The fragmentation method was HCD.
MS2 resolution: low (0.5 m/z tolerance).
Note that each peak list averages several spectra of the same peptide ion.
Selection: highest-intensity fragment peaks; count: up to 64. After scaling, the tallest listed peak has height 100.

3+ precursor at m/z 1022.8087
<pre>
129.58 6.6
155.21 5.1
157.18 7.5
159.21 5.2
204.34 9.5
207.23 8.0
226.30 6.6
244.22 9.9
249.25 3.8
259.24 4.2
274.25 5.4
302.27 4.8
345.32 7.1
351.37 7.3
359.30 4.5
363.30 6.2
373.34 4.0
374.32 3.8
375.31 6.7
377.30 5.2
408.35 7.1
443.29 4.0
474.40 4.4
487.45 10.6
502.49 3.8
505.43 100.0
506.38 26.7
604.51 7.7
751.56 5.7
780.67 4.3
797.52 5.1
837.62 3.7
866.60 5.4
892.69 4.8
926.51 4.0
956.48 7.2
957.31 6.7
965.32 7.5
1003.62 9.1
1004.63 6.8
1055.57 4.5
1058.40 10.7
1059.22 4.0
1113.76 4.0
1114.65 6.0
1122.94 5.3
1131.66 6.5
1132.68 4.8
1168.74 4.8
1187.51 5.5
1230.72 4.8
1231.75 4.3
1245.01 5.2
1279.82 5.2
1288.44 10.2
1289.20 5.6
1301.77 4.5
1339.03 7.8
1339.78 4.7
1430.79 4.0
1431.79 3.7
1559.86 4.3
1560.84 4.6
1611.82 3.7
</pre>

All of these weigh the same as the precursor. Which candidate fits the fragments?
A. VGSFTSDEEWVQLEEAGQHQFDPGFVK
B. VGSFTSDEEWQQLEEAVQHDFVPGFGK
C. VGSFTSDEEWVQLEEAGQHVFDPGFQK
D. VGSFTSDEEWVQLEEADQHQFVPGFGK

VGSFTSDEEWQQLEEAVQHDFVPGFGK (B).

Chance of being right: 99%
Assigned peaks:
505.43	y(5)
506.38	y(5) iso1
1058.40	y(18)++
487.45	y(5)-H2O
1288.44	y(22)++
244.22	b(3)
204.34	y(2)
1003.62	y(9)
604.51	y(6)
157.18	b(2)
351.37	y(3)
408.35	y(4)
1004.63	y(9) iso1
226.30	b(3)-H2O
1131.66	y(10)
363.30	a(4)
1114.65	y(10)-NH3
751.56	y(7)
866.60	y(8)
159.21	imm W
1132.68	y(10) iso1
1230.72	y(11)
1560.84	y(14) iso1
1301.77	y(12)
474.40	b(5)-H2O
780.67	y(14)++
1559.86	y(14)
1231.75	y(11) iso1
373.34	b(4)-H2O
1430.79	y(13)
502.49	y(9)++
1431.79	y(13) iso1